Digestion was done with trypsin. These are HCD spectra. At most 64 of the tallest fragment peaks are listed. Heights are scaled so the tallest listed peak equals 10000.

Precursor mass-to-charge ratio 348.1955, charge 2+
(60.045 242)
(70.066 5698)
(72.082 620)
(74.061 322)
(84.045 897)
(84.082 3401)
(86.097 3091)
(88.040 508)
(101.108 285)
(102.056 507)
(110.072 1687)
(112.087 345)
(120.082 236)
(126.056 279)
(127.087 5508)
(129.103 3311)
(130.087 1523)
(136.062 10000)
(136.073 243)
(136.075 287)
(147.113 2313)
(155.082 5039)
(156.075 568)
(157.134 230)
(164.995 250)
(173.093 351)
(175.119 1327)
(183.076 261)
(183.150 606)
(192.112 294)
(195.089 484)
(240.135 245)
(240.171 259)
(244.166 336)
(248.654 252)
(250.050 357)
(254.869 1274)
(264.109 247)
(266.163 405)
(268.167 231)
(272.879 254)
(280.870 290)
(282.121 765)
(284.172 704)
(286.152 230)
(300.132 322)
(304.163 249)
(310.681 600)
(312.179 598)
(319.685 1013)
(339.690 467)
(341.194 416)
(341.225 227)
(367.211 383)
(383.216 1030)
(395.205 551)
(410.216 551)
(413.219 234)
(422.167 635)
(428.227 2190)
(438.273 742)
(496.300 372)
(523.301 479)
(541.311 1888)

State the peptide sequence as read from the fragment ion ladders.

The precursor appears at m/z 348.1955 with charge 2+; its neutral mass is 694.376 Da.

y series, C-terminal end first, starting from the mass of water plus a proton (19.018):
y1 147.113: +128.095 = K
y2 284.172: +137.059 = H
y3 341.194: +57.022 = G
y4 428.227: +87.033 = S
y5 541.311: +113.084 = L/I
From the final y ion to the whole peptide (MH+): 154.07 = a gap that may be G + P (this step gives no order)

The b series is read from the N-terminus and starts from a proton (1.007):
b2 155.082: +154.075 = a gap that may be G + P (this step gives no order)
b3 268.167: +113.085 = L/I

Sequence with mass gaps: <gap 154.075>LSGHK. Any L could be I.

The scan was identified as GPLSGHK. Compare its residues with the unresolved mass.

GP weighs 154.074, for the gap of 154.075.
Total: 694.376 Da calculated, 694.376 Da from the precursor.

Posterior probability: 99%
Fragment assignments: 60.045 [S immonium]; 70.066 [P immonium]; 84.082 [K-NH3 immonium]; 86.097 [L/I immonium]; 101.108 [K immonium]; 110.072 [H immonium]; 127.087 [a2+]; 129.103 [y1-H2O+]; 130.087 [y1-NH3+]; 147.113 [y1+]; 155.082 [b2+]; 195.089 [internal-GH]; 240.171 [a3+]; 264.109 [internal-SGH-H2O]; 266.163 [y2-H2O+]; 268.167 [b3+]; 282.121 [internal-SGH]; 284.172 [y2+]; 310.681 [y6-H2O++]; 319.685 [y6++]; 341.194 [y3+]; 395.205 [internal-LSGH]; 410.216 [y4-H2O+]; 428.227 [y4+]; 523.301 [y5-H2O+]; 541.311 [y5+]